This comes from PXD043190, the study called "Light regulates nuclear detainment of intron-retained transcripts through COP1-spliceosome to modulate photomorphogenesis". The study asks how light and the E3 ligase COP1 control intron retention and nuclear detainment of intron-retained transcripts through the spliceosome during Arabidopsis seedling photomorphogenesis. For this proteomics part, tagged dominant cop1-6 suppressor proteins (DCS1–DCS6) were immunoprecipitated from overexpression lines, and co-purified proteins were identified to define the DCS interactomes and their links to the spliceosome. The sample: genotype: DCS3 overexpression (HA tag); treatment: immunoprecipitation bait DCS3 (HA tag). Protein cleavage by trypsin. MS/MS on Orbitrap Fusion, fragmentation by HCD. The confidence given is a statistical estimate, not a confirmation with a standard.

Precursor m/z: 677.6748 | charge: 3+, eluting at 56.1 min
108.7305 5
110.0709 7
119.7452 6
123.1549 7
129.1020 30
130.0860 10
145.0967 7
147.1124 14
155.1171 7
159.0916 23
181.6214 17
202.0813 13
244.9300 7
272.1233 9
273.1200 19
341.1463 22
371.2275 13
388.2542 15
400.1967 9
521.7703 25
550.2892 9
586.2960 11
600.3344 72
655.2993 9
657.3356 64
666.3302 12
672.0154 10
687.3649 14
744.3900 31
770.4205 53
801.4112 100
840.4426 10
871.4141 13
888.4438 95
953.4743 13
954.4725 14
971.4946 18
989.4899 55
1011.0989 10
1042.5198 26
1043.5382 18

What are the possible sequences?
- KEAAWAISNATSGGSPDQIK (confidence 0.99)

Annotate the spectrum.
[(129.1020, "y1-H2O"), (130.0860, "y1-NH3"), (147.1124, "y1"), (159.0916, "immonium W"), (202.0813, "int. SN"), (272.1233, "int. EAA"), (273.1200, "int. SNA"), (341.1463, "int. PDQ"), (371.2275, "y3-NH3"), (388.2542, "y3"), (400.1967, "int. AAWA"), (521.7703, "b10^2+"), (586.2960, "b5"), (600.3344, "y5"), (657.3356, "b6"), (687.3649, "y6"), (744.3900, "y7"), (770.4205, "b7"), (801.4112, "y8"), (871.4141, "y9-NH3"), (888.4438, "y9"), (953.4743, "b9-H2O"), (954.4725, "b9-NH3"), (971.4946, "b9"), (989.4899, "y10")]

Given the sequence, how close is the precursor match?
Calc. m/z 677.6762, error -2.1 ppm.

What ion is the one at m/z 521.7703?
m/z 521.7703 is labelled b10^2+, which refers to the first 10 residues (KEAAWAISNA), charge 2+.